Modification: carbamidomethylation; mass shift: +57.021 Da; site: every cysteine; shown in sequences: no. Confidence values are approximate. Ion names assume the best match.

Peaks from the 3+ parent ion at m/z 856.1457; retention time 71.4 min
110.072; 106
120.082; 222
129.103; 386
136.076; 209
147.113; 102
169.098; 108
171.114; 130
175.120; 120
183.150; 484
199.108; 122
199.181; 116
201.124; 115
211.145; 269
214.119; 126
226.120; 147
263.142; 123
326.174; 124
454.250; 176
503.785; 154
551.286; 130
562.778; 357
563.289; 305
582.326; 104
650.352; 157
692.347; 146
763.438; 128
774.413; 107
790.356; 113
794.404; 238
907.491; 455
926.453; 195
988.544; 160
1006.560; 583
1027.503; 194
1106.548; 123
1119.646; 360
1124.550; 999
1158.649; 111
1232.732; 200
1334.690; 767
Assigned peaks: 147.113 [y1 +K]; 692.347 [y6]; 926.453 [y8 +AY]; 1027.503 [y9 +T]; 1124.550 [y10 +P]; 562.778 [y10(2+)]; 1334.690 [y12 +PL]; 582.326 [b5]; 794.404 [b7 +PD]; 907.491 [b8 +I]; 454.250 [b8(2+)]; 1006.560 [b9 +V]; 503.785 [b9(2+)]; 1119.646 [b10 +L]; 1232.732 [b11 +L]; 129.103 [y1-H2O]; 1106.548 [y10-H2O]; 988.544 [b9-H2O]; 201.124 [a2]; 171.114 [internal PT-CO]; 183.150 [internal LP-CO]; 199.108 [internal PT]; 211.145 [internal LP]; 226.120 [internal PQ]; 326.174 [internal PDI]; 551.286 [internal PQPDI]; 650.352 [internal PQPDIV]; 136.076 [imm(Y)]
Shortlist:
  DLKPQPDIVLLPLPTAYELDSTK (very high)
Elemental formula: C118H192N26O37 | Theoretical neutral mass: 2565.3942 Da | Error: +8.2 ppm | Bond coverage: 11 of 22 | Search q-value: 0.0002 | Observed mass: 2565.415 Da

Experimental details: Species listed for the study: Mus musculus and Rattus norvegicus. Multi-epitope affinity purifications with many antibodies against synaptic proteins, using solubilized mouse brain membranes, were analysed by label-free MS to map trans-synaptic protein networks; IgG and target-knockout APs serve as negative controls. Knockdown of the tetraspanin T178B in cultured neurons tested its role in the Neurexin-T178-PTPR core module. Proteins were subjected to digestion with trypsin. Fragmentation: HCD.